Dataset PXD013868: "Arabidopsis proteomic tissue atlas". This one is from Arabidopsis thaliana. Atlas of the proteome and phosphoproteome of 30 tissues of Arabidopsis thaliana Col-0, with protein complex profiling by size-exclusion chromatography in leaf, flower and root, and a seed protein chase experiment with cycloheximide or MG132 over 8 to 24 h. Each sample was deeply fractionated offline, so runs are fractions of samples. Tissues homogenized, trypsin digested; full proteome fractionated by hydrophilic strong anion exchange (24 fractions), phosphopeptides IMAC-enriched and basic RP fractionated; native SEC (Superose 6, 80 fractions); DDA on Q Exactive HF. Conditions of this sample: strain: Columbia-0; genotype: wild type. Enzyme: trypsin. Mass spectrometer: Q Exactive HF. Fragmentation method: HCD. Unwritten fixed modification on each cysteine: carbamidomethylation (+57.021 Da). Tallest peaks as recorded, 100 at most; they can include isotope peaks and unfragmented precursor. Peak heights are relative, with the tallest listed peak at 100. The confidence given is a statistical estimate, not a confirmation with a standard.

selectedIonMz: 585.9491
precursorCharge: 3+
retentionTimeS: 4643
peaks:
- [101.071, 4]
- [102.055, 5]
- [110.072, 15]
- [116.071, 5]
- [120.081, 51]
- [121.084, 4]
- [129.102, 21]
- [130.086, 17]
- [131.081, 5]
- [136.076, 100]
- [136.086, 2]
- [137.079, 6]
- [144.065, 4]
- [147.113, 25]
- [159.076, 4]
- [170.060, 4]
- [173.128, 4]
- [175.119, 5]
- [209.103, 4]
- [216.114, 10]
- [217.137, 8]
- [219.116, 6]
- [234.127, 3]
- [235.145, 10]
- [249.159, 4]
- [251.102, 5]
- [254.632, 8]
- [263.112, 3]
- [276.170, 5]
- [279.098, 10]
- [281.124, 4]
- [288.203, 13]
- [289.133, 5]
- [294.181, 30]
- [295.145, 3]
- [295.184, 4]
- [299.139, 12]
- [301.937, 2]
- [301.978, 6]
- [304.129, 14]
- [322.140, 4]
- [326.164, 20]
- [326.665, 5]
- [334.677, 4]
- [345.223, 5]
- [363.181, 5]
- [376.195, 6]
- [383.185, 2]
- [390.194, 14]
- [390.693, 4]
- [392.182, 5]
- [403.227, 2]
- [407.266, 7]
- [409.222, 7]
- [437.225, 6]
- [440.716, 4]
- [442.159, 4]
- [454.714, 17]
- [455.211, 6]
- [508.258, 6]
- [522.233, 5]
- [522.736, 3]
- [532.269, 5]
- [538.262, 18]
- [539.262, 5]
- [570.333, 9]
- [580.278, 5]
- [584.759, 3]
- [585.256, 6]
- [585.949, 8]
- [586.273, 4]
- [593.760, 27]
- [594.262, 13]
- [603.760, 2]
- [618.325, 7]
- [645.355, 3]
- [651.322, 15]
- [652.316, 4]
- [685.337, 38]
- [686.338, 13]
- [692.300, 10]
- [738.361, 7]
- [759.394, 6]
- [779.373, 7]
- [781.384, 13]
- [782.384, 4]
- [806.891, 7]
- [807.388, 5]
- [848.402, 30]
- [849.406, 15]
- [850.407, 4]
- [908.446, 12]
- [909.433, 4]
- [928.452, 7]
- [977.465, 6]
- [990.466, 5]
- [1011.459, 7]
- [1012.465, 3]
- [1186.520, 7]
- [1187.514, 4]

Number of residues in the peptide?
It contains 13 residues.

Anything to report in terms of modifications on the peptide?
Yes, modified as follows: acetylation on the N-terminus.

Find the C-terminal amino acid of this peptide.
Lysine, written K.

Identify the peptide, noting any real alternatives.
- (ac)-THRVDQEYDYLFK, very strong, 99%

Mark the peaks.
136.08 [immonium Y], 120.08 [immonium F], 294.18 [y2], 593.76 [b9++], 147.11 [y1], 129.10 [y1-H2O], 326.16 [b5++], 538.26 [y12+++], 454.71 [b7++], 130.09 [y1-NH3], 110.07 [immonium H], 651.32 [b5], 390.19 [b6++], 594.26 [b9++ 13C], 279.10 [YD internal], 570.33 [y4], 585.95 [parent+++], 1186.52 [b9], 407.27 [y3], 806.89 [y12++], 779.37 [b6], 738.36 [y11++], 437.23 [b3], 219.12 [b3++], 977.47 [y7], 137.08 [immonium Y 13C], 455.21 [b7++ 13C], 116.07 [a1], 276.17 [y2-H2O], 102.06 [immonium E], 580.28 [parent-NH3+++], 807.39 [y12++ 13C], 251.10 [YD-CO internal], 392.18 [DYL internal], 326.67 [b5++ 13C], 121.08 [immonium F 13C], 442.16 [YDY internal], 144.07 [b1], 1187.51 [b9 13C], 295.18 [y2 13C], 390.69 [b6++ 13C], 281.12 [b2], 101.07 [immonium Q], 263.11 [b2-H2O]